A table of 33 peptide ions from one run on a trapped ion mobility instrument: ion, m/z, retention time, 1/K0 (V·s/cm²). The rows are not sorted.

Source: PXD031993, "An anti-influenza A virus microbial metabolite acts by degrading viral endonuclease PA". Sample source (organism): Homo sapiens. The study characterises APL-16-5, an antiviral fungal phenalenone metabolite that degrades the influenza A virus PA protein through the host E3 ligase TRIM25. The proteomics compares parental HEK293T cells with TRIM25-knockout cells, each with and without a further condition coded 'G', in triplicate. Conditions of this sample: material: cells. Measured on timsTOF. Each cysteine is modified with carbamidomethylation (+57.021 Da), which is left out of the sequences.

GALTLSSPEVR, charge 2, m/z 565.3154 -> 1/K0 0.908, RT 35.5 min
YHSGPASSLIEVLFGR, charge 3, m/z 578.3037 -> 1/K0 0.815, RT 82.5 min
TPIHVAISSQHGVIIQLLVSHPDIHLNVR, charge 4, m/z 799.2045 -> 1/K0 1.013, RT 70.9 min
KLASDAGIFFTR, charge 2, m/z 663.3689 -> 1/K0 0.989, RT 46.1 min
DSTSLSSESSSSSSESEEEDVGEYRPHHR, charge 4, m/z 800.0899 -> 1/K0 0.951, RT 18.9 min
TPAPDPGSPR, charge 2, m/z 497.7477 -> 1/K0 0.853, RT 9.5 min
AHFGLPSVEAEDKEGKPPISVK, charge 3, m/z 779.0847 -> 1/K0 1.019, RT 40.2 min
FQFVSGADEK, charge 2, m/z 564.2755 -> 1/K0 0.892, RT 33.1 min
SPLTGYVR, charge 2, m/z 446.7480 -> 1/K0 0.816, RT 27.7 min
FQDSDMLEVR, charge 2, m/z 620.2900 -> 1/K0 0.940, RT 41.6 min
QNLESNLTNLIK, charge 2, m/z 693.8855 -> 1/K0 1.019, RT 60.4 min
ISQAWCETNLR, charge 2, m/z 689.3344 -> 1/K0 0.969, RT 34.8 min
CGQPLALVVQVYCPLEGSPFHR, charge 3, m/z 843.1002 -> 1/K0 0.975, RT 80.3 min
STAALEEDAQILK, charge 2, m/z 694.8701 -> 1/K0 0.977, RT 44.8 min
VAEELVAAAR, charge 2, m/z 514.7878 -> 1/K0 0.835, RT 27.8 min
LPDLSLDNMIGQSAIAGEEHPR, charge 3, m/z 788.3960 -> 1/K0 1.042, RT 69.9 min
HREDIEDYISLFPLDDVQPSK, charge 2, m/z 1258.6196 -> 1/K0 1.330, RT 78.3 min
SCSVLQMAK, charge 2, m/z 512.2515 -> 1/K0 0.848, RT 28.0 min
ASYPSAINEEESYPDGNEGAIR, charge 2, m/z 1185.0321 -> 1/K0 1.244, RT 40.7 min
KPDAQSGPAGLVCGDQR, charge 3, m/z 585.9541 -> 1/K0 0.846, RT 21.2 min
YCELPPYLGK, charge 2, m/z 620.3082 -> 1/K0 0.931, RT 46.7 min
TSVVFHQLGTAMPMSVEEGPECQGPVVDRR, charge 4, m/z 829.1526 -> 1/K0 1.029, RT 56.4 min
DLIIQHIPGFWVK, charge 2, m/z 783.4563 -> 1/K0 1.075, RT 81.9 min
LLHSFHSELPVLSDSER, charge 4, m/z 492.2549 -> 1/K0 0.854, RT 46.3 min
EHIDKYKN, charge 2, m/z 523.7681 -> 1/K0 0.852, RT 6.5 min
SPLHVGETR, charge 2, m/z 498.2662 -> 1/K0 0.850, RT 10.6 min
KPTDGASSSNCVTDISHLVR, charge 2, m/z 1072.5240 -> 1/K0 1.182, RT 36.4 min
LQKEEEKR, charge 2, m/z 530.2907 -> 1/K0 0.853, RT 2.3 min
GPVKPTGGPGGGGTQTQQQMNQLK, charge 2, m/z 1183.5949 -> 1/K0 1.238, RT 18.6 min
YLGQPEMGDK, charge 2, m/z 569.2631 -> 1/K0 0.875, RT 22.6 min
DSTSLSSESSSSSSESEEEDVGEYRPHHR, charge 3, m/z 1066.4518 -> 1/K0 1.080, RT 18.9 min
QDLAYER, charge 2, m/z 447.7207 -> 1/K0 0.812, RT 13.6 min
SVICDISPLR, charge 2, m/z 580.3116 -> 1/K0 0.892, RT 48.8 min